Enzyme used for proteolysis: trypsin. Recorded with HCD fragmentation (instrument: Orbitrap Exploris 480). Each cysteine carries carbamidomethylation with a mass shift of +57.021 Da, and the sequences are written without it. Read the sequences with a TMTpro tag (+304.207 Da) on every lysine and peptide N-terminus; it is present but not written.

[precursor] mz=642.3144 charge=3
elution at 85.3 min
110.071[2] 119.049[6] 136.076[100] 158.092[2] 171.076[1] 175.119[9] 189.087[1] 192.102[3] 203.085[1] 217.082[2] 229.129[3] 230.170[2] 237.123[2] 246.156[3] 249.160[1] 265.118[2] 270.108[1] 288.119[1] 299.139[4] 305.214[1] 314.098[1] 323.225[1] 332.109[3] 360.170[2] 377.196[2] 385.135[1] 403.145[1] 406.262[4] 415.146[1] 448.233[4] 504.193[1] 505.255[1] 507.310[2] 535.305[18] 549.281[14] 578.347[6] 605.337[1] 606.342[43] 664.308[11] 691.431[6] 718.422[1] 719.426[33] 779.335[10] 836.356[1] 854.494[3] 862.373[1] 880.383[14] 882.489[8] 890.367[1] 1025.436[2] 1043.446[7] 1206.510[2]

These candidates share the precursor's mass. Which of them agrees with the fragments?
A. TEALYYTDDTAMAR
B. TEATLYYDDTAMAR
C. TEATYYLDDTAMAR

Best fit: A

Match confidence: 0.99
Marked peaks: 136.08 immonium Y, 606.34 b(3)+, 719.43 b(4)+, 535.31 b(2)+, 549.28 y(5)+, 880.38 y(8)+, 664.31 y(6)+, 779.34 y(7)+, 175.12 y(1)+, 882.49 b(5)+, 1043.45 y(9)+, 691.43 a(4)+, 578.35 a(3)+, 448.23 y(4)+, 406.26 b(1)+, 854.49 a(5)+, 246.16 y(2)+, 332.11 int(TDD), 229.13 y(2)-NH3+, 377.20 y(3)+, 360.17 y(3)-NH3+, 237.12 int(YT-CO), 1025.44 y(9)-H2O+, 217.08 int(TD), 1206.51 y(10)+, 265.12 int(YT), 158.09 y(1)-NH3+, 507.31 a(2)+, 270.11 int(DTA-H2O), 305.21 whole tag, 203.09 int(AM), 314.10 int(TDD-H2O), 862.37 y(8)-H2O+, 403.15 int(DDTA), 288.12 int(DTA), 189.09 int(TD-CO)